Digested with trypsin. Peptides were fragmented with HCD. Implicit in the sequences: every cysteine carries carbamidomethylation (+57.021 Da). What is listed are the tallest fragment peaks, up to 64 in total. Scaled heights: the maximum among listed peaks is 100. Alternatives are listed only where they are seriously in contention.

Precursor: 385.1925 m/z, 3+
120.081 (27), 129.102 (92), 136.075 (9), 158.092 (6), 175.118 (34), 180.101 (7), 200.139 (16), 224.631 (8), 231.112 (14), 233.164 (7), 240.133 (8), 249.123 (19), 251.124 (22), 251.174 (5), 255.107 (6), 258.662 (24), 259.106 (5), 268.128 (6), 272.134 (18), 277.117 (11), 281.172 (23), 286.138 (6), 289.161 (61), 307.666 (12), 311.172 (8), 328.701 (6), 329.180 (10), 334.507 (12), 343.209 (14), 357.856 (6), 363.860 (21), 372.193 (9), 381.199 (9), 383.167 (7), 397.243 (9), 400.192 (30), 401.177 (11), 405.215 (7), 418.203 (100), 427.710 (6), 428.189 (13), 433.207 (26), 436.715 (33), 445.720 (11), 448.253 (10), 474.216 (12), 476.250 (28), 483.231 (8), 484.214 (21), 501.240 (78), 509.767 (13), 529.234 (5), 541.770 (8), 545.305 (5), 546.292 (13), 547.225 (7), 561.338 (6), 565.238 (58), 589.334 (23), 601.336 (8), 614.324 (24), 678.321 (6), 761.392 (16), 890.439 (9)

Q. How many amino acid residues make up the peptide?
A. A total of 9 residues.

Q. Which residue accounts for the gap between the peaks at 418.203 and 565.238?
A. They sit 147.035 apart, and that matches methionine (M) with oxidation (residue mass 147.035).

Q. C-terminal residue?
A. Arginine, symbol R.

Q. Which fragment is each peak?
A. y1 at 175.118, y2 at 289.161, y3 at 418.203, y4 at 565.238, y5 at 678.321, y8²⁺ at 541.770, b2 at 200.139, b3 at 329.180, b4 at 476.250, b5 at 589.334, b7²⁺ at 433.207, y1-NH3 at 158.092, y2-NH3 at 272.134, y3-H2O at 400.192, y3-NH3 at 401.177, y4-CH4SO at 501.240, y4-H2O at 547.225, y5-CH4SO at 614.324, y6-CH4SO at 761.392, y7-CH4SO at 890.439, y8-CH4SO²⁺ at 509.767, b3-H2O at 311.172, a4 at 448.253, a5 at 561.338, precursor-CH4SO³⁺ at 363.860, internal EF-CO at 249.123, internal EF-H2O at 259.106, internal EF at 277.117, internal KEF at 405.215, immonium F at 120.081

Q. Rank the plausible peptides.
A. AKEFLM[+15.9949]ENR
Confidence: 99%
Other possibilities: nothing close

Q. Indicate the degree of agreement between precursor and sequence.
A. theoretical_mz=385.1939; error=-3.5 ppm.

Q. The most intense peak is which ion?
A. That peak, m/z 418.203, is y3: the last 3 residues (ENR), charge 1+.